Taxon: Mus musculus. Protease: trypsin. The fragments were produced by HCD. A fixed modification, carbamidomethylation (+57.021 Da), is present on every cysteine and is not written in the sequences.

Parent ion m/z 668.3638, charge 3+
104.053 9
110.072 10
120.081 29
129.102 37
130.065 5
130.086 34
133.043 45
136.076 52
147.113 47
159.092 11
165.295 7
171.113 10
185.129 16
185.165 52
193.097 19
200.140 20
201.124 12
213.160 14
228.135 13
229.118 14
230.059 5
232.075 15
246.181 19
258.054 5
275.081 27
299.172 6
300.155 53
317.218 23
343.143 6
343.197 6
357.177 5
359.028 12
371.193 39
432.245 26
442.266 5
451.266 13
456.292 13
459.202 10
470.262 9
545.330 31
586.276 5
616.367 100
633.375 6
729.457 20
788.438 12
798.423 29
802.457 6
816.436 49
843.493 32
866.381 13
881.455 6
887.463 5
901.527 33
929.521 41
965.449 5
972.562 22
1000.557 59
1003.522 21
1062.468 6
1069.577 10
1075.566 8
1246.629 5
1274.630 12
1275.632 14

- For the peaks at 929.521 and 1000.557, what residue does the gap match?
  Gap 71.036: alanine (A), residue mass 71.037.

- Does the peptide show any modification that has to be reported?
  None to report.

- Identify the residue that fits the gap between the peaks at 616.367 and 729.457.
  The difference is 113.090, which corresponds to leucine or isoleucine (L/I), residue mass 113.084.

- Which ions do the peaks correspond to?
  y1 +K = 147.113; y2 +V = 246.181; y3 +A = 317.218; y4 +D = 432.245; y5 +L = 545.330; y6 +A = 616.367; y7 +I = 729.457; y8 +N = 843.493; y9 +C = 1003.522; b2 +VI = 213.160; b4 +SR = 456.292; b7 +WSS = 816.436; b8 +L = 929.521; b9 +A = 1000.557; b11 +CN = 1274.630; y1-H2O = 129.102; y1-NH3 = 130.086; b7-H2O = 798.423; a2 = 185.165; a7 = 788.438; a8 = 901.527; a9 = 972.562; a11 = 1246.629; internal AV = 171.113; internal LA = 185.129; internal NI-CO = 200.140; internal IS = 201.124; internal NI = 228.135; internal LD = 229.118; internal AC = 232.075; internal CN = 275.081; internal NIA = 299.172; internal ALD = 300.155; internal ALDA = 371.193; internal LACN = 459.202; C(cam) immonium = 133.043; W immonium = 159.092; b11 13C = 1275.632

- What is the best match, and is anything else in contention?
  VISRWSSLACNIALDAVK, probability 0.99

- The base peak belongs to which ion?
  What appears at m/z 616.367 is y6, namely the last 6 residues (ALDAVK), charge 1+.

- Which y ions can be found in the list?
  y1, y2, y3, y4, y5, y6, y7, y8 and y9.